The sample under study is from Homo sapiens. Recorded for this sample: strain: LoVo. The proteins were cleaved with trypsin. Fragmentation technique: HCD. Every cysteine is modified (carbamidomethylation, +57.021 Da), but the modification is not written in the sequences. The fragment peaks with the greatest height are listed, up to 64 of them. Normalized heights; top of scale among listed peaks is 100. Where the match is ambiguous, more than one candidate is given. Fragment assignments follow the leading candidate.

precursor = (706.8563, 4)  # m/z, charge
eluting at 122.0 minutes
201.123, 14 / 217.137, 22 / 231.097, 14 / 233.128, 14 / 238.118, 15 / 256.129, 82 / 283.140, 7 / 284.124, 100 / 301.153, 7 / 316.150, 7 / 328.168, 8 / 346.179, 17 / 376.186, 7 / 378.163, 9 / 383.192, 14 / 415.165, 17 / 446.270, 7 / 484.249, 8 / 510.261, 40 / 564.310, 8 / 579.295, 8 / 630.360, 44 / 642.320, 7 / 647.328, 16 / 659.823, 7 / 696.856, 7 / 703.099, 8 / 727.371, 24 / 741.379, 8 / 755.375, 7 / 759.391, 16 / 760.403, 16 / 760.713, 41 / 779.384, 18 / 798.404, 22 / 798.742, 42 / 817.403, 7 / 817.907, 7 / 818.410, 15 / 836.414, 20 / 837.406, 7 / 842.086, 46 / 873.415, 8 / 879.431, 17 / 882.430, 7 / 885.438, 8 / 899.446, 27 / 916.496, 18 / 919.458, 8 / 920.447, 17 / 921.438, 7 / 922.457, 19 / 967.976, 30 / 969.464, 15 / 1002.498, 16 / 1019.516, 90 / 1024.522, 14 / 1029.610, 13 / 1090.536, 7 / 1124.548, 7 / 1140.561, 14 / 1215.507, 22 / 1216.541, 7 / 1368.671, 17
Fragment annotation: 446.270 -> y(4), 630.360 -> y(6) +PS, 759.391 -> y(7) +E, 922.457 -> y(8) +Y, 1019.516 -> y(9) +P, 510.261 -> y(9)²⁺, 647.328 -> y(11)²⁺ +HH, 760.403 -> y(13)²⁺ +LL, 817.907 -> y(14)²⁺ +D, 899.446 -> y(15)²⁺ +Y, 967.976 -> y(16)²⁺ +H, 1024.522 -> y(17)²⁺ +L, 1140.561 -> y(19)²⁺ +TM, 760.713 -> y(19)³⁺, 798.404 -> y(20)³⁺ +I, 842.086 -> y(21)³⁺ +M, 301.153 -> b(2) +[Carbamyl]-KE, 741.379 -> y(7)-H2O, 1002.498 -> y(9)-NH3, 283.140 -> b(2)-H2O, 284.124 -> b(2)-NH3, 415.165 -> b(3)-NH3, 873.415 -> b(7)-NH3, 328.168 -> int MIT-H2O, 346.179 -> int MIT, 484.249 -> int PSGNK, 798.742 -> y(20)³⁺+i
Best candidate: [Carbamyl]-KEMITMLHYDLLHHPYEPSGNKK (confidence 0.99)
Theoretical neutral mass: 2823.3836 Da | Explained intensity: 57% | From protein: Cell division cycle 5-like protein (CDC5L, Q99459) | Protein positions: 577-599 | Species: Homo sapiens